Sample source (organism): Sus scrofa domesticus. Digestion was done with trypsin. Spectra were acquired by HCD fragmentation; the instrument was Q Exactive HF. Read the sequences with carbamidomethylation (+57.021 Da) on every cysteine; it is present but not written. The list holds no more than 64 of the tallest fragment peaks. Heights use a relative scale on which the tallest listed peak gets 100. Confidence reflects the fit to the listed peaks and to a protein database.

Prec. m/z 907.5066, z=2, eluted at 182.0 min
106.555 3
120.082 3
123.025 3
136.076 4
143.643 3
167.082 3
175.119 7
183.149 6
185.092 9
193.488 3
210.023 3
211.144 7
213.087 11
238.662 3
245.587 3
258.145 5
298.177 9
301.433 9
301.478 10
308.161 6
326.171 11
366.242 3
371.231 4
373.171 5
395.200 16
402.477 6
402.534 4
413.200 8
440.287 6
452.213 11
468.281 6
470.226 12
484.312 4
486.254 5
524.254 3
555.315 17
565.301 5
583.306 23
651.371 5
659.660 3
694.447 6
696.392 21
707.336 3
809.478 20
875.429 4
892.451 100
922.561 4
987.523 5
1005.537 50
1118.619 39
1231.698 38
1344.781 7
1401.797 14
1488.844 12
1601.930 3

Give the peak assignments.
175.12 y1
395.20 y3
524.25 y4
892.45 y8
1005.54 y9
1118.62 y10
1231.70 y11
1344.78 y12
1401.80 y13
1488.84 y14
1601.93 y15
213.09 b2
326.17 b3
413.20 b4
470.23 b5
583.31 b6
696.39 b7
809.48 b8
922.56 b9
707.34 y6-NH3
875.43 y8-NH3
987.52 y9-H2O
308.16 b3-H2O
452.21 b5-H2O
565.30 b6-H2O
185.09 a2
298.18 a3
555.32 a6
183.15 internal PL-CO
211.14 internal PL
258.15 internal LSG
371.23 internal LSGL
468.28 internal PLSGL
136.08 imm Y

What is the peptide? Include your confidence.
DPLSGLLLLPASLEGYR
Posterior probability: 0.99

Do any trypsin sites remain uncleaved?
No, none.

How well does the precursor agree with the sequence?
Expected m/z 907.5066; deviation +0.1 ppm.

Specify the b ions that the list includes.
b2, b3, b4, b5, b6, b7, b8 and b9.